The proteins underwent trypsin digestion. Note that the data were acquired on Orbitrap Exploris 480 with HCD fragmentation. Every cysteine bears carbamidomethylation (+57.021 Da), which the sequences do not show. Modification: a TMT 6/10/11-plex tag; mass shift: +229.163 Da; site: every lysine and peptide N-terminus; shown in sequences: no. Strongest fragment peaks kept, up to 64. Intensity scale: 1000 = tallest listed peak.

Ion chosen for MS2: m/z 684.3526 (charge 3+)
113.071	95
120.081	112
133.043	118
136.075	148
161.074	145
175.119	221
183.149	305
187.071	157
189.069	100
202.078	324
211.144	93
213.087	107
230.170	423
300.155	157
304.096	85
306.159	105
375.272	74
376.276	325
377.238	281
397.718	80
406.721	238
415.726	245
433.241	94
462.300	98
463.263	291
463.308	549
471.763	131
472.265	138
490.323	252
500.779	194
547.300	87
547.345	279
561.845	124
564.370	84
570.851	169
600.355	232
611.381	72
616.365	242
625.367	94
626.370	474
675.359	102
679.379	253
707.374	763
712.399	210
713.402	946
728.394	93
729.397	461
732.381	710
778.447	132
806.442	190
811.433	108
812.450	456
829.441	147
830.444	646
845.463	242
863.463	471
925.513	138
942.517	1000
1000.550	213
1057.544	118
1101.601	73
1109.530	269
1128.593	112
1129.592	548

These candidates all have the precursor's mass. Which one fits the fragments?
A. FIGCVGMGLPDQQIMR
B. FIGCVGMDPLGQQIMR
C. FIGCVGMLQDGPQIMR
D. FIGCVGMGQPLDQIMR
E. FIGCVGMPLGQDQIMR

Candidate B, FIGCVGMDPLGQQIMR.

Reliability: 0.99
Ions assigned: 120.081 immonium F | 133.043 immonium C(cam) | 175.119 y1 | 230.170 whole tag | 304.096 int. GMD | 306.159 y2 | 377.238 b1 | 471.763 y8 2+ | 472.265 y8 2+ iso1 | 490.323 b2 | 547.300 y4 | 547.345 b3 | 675.359 y5 | 679.379 a4 | 707.374 b4 | 732.381 y6 | 778.447 a5 | 806.442 b5 | 845.463 y7 | 863.463 b6 | 942.517 y8 | 1057.544 y9 | 1109.530 b8